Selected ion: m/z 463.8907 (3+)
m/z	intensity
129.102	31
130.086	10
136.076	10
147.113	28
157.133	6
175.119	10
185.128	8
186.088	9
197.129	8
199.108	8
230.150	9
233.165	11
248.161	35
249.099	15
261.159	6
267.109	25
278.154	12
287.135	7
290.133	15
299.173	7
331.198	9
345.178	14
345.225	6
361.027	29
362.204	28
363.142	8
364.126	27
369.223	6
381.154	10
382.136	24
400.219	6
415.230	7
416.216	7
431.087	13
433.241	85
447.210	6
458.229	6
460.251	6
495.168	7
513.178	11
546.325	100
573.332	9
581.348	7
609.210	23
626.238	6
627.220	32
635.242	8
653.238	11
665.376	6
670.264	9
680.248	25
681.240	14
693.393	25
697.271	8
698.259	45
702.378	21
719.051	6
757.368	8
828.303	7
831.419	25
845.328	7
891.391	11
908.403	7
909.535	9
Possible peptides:
  EHNMNAFLANTK | 0.99
Modified residues: none
Calculated monoisotopic mass: 1388.6507 Da
Precursor mass error: -0.3 ppm
Explained intensity: 59%
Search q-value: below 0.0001
Precursor neutral mass: 1388.650 Da
Interpreted peaks:
129.102: y1-18
130.086: y1-17
147.113: y1
157.133: LA-28 internal
185.128: LA internal
186.088: NA internal
230.150: y2-18
233.165: FL-28 internal
248.161: y2
249.099: b2-18
261.159: FL internal
267.109: b2
287.135: ANT internal
299.173: LAN internal
345.178: y3-17
362.204: y3
363.142: b3-18
364.126: b3-17
381.154: b3
400.219: LANT internal
415.230: y4-18
416.216: y4-17
433.241: y4
495.168: b4-17
546.325: y5
609.210: b5-17
626.238: b5
680.248: b6-17
693.393: y6
697.271: b6

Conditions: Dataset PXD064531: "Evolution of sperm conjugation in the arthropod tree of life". Sample conditions: organism: Cuerna striata; material: spermatostyles (pooled from several males); extract: SDS-PAGE gel slice, in-gel tryptic digest; fraction: gel slice 2. The proteins had been digested by trypsin. The data come from Orbitrap Fusion Lumos.